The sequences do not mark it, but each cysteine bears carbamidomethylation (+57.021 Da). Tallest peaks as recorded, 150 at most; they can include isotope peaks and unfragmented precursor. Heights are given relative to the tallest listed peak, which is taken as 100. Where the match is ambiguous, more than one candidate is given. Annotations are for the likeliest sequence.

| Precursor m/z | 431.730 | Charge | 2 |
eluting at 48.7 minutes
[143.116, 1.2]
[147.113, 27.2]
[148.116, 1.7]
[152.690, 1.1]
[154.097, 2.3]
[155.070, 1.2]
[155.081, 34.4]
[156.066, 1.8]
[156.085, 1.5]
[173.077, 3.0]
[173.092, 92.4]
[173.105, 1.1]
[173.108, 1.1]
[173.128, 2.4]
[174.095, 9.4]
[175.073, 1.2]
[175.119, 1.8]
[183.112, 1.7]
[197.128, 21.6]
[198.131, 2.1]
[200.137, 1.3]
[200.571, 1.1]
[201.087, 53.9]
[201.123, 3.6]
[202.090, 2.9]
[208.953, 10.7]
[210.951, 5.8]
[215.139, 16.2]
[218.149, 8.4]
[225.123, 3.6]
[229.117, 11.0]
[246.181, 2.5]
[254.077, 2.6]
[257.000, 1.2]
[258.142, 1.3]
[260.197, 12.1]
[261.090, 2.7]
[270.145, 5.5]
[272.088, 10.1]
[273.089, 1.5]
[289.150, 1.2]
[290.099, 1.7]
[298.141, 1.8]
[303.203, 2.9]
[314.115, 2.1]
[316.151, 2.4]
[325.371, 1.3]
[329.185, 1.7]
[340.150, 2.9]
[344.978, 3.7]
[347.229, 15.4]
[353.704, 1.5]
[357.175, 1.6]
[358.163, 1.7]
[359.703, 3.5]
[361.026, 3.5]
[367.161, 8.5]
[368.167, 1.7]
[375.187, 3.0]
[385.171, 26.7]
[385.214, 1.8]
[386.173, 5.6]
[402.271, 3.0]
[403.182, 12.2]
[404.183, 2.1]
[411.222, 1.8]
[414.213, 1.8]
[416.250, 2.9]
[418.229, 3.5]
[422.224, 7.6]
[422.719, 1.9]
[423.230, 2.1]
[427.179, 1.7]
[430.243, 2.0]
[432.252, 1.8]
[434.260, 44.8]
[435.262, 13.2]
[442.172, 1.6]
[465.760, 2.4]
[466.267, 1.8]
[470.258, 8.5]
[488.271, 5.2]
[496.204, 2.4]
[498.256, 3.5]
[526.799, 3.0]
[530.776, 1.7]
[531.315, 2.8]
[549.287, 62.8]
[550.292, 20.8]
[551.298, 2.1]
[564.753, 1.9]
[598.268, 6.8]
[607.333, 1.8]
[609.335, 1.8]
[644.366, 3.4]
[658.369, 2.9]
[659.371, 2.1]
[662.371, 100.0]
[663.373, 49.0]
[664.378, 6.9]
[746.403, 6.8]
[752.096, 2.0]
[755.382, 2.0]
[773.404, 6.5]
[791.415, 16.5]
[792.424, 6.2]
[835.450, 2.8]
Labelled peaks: 147.11 (y1) | 260.20 (y2) | 347.23 (y3) | 434.26 (y4) | 549.29 (y5) | 662.37 (y6) | 791.42 (y7) | 201.09 (b2) | 416.25 (y4-H2O) | 644.37 (y6-H2O) | 773.40 (y7-H2O) | 173.09 (a2) | 422.72 (p-H2O^2+) | 173.13 (SI-CO internal) | 175.07 (SS internal) | 183.11 (SI-H2O internal) | 201.12 (SI internal) | 229.12 (ID internal) | 272.09 (DSS-H2O internal) | 290.10 (DSS internal) | 298.14 (IDS-H2O internal) | 316.15 (IDS internal) | 340.15 (EID-H2O internal) | 358.16 (EID internal) | 403.18 (IDSS internal) | 148.12 (y1 isotope) | 202.09 (b2 isotope) | 273.09 (DSS-H2O internal isotope) | 404.18 (IDSS internal isotope) | 435.26 (y4 isotope) | 550.29 (y5 isotope) | 551.30 (y5 2nd isotope) | 663.37 (y6 isotope) | 664.38 (y6 2nd isotope) | 792.42 (y7 isotope)
Match: AEIDSSIK
Reliability: 99%
Molecular formula: C36H63N9O15
Theoretical neutral mass: 861.4444 Da
Bonds covered: 7 of 7
Species: Bdellovibrio bacteriovorus
Measured neutral mass: 861.445 Da
Order taken from the database: none

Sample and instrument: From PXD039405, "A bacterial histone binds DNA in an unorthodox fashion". Experimental condition: organism: Bdellovibrio bacteriovorus; material: cells; extract: whole cell extract; method: Q Exactive, HCD, 120 min gradient. Proteins were digested with trypsin. Fragmented by HCD.